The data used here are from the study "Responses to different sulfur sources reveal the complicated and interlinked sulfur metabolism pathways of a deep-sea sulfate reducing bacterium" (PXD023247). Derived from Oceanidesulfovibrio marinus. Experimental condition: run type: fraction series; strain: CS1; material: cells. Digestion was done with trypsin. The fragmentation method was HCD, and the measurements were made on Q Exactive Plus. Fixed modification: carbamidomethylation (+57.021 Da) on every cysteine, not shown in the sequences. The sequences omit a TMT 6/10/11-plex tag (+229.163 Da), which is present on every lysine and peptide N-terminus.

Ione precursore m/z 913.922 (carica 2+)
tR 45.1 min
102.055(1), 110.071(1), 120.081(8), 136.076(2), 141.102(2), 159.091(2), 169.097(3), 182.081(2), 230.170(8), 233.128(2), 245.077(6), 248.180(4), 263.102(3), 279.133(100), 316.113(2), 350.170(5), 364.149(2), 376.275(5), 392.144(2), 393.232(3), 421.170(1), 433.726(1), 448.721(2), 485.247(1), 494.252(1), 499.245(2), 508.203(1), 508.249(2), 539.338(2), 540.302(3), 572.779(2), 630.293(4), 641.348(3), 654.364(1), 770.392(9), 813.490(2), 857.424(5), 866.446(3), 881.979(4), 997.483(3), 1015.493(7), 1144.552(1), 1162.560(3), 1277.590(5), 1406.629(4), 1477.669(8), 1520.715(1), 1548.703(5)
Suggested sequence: YFTESGTFDEAAPY
Confidence: confident
PTMs: only the fixed ones | Intensity explained: 83% | Cleavages seen: 12 of 13 | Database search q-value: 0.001 | Protein's organism: Oceanidesulfovibrio marinus
Peaks accounted for:
ion	m/z
y2	279.133
b4	770.392
imm. F	120.081
tag ion	230.170
b11	1477.669
b7	1015.493
DE internal	245.077
b9	1277.590
b12	1548.703
y3	350.170
b5	857.424
b10	1406.629
b1	393.232
FD internal	263.102
b7-H2O	997.483
b2	540.302
b3	641.348
AP internal	169.097
b8	1162.560
DEA internal	316.113
FDE internal	392.144
AP-CO internal	141.102
y1	182.081
imm. Y	136.076
TFD internal	364.149
imm. E	102.055
b8-H2O	1144.552
a12	1520.715
GTFD internal	421.170